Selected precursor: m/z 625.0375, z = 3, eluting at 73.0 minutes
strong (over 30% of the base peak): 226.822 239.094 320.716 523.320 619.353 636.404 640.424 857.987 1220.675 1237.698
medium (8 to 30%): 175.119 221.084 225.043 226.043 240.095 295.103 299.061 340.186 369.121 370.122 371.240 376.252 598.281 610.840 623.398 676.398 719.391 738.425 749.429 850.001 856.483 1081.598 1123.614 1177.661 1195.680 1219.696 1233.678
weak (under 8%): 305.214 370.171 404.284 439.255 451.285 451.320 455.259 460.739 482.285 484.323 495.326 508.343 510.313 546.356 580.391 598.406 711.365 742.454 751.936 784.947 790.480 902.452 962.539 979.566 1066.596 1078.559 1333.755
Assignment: (+304.21)-AFLPGSQIDLRPVR, probability 0.99
Monoisotopic mass: 1872.0906 Da
Mass error: +0.0 ppm
Explained intensity: 57%
Cleavages seen: 7 of 13
Species: Bdellovibrio bacteriovorus
Residues the ladder does not order: P4-G5, S6-D9, L10-R11, P12-V13
Identified fragments:
y5 2+: 320.72
b3: 636.40
b2: 523.32
y11 2+: 619.35
y5: 640.42
y11: 1237.70
y11-NH3: 1220.68
y3: 371.24
y1: 175.12
b1: 376.25
y6-NH3: 738.43
int. PGSQID: 598.28
y5-NH3: 623.40
y13 2+: 749.43
b13 2+: 850.00
y11-H2O: 1219.70
b9: 1233.68
y11-NH3 2+: 610.84
y10-NH3: 1123.61
intact tag: 305.21
int. PGSQ: 370.17
y4-NH3: 510.31
a2: 495.33
b11 2+: 751.94
y9-NH3: 1066.60
y12-NH3: 1333.76
y8-NH3: 979.57
b5: 790.48

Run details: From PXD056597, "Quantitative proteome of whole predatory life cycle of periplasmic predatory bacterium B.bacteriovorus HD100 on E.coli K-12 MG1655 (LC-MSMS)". Organism(s): Bdellovibrio bacteriovorus HD100. The peptides result from digestion with trypsin. Spectra from Orbitrap Fusion Lumos.